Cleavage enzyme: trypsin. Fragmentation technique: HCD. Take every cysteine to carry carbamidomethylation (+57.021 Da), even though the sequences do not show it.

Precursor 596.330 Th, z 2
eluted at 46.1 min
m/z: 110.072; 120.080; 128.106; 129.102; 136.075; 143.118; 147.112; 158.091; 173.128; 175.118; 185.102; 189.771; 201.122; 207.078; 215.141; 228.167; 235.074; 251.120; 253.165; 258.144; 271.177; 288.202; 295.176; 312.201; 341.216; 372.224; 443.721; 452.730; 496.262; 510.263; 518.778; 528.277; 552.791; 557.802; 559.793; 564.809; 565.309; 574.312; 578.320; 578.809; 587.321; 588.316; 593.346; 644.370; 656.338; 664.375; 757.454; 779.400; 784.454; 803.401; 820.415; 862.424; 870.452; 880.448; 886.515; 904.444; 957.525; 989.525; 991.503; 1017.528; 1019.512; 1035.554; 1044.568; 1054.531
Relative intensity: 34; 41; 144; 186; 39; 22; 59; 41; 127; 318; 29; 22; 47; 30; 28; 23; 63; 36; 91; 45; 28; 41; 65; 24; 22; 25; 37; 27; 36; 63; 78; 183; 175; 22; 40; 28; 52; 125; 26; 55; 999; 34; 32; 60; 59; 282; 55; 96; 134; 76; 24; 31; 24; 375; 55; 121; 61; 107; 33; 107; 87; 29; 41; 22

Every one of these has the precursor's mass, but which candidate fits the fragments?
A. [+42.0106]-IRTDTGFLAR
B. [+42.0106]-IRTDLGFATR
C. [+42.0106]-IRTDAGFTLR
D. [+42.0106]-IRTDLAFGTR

Best fit: C

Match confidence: 0.99
Explained peaks: {"175.118": "y1", "288.202": "y2", "664.375": "y6", "779.400": "y7", "880.448": "y8", "518.778": "y9^2", "312.201": "b2", "528.277": "b4", "656.338": "b6", "803.401": "b7", "904.444": "b8", "452.730": "b8^2", "1017.528": "b9", "158.091": "y1-NH3", "271.177": "y2-NH3", "372.224": "y3-NH3", "1019.512": "y9-NH3", "295.176": "b2-NH3", "510.263": "b4-H2O", "443.721": "b8-H2O^2", "128.106": "a1", "587.321": "p-H2O^2", "120.080": "immonium F"}